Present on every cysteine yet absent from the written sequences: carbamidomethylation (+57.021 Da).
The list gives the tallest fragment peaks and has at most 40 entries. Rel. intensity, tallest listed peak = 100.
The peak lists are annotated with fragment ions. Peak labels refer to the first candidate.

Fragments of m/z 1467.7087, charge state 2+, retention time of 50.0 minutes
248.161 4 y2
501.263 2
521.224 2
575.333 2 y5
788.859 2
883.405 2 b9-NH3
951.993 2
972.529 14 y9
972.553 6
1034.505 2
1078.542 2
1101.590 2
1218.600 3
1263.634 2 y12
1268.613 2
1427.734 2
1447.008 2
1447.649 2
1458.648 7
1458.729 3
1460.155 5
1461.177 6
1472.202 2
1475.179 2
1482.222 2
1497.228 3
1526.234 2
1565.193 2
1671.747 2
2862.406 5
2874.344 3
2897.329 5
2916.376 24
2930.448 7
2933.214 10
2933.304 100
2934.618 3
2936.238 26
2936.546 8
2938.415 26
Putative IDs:
- QGDVVSVTNSEYDLYYGAPSNVVLDTK picked at isotope +1, probability 0.25
- QGDVVSVTN(deam)SEYDLYYGAPSNVVLDTK, probability 0.15
- Q(deam)GDVVSVTNSEYDLYYGAPSNVVLDTK, probability 0.15
Observed mass: 2933.403 Da (M+1 peak)

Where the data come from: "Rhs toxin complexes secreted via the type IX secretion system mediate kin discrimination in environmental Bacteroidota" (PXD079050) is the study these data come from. Taxon: Chryseobacterium nematophagum. Recorded for this sample: material: culture supernatant (secreted proteins); time: overnight culture; extract: TCA precipitation. The digest was prepared with trypsin. Data acquired on timsTOF HT.